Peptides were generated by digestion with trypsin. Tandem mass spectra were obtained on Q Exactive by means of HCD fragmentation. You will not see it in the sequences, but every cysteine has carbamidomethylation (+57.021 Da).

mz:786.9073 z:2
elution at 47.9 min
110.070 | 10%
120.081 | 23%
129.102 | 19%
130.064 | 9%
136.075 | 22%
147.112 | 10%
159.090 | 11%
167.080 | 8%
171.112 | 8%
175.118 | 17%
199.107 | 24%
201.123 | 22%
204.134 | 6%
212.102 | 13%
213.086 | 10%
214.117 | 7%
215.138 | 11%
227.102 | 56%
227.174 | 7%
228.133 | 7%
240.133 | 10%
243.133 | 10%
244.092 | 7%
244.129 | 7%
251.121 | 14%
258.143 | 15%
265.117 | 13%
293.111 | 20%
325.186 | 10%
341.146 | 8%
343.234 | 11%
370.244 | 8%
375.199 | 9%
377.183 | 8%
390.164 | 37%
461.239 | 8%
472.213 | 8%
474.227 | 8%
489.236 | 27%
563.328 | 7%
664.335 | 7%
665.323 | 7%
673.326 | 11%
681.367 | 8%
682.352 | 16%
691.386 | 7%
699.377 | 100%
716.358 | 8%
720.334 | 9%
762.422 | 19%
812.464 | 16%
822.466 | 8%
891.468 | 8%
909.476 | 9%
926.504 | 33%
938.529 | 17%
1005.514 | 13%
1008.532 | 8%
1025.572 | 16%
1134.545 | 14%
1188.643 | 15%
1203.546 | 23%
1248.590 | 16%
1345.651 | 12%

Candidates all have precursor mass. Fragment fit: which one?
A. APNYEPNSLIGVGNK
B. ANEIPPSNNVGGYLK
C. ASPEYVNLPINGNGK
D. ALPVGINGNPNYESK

ASPEYVNLPINGNGK, candidate C. Matched fragment ions of the b and y series: 1 for A, 1 for B, 9 for C and 1 for D.

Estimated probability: 0.99
Peaks accounted for:
147.112 → y1
204.134 → y2
375.199 → y4
489.236 → y5
699.377 → y7
812.464 → y8
926.504 → y9
1025.572 → y10
1188.643 → y11
129.102 → y1-H2O
472.213 → y5-NH3
682.352 → y7-NH3
909.476 → y9-NH3
228.133 → a3
325.186 → internal NLP
377.183 → internal YVN
390.164 → internal PEY
716.358 → internal PEYVNL
136.075 → imm Y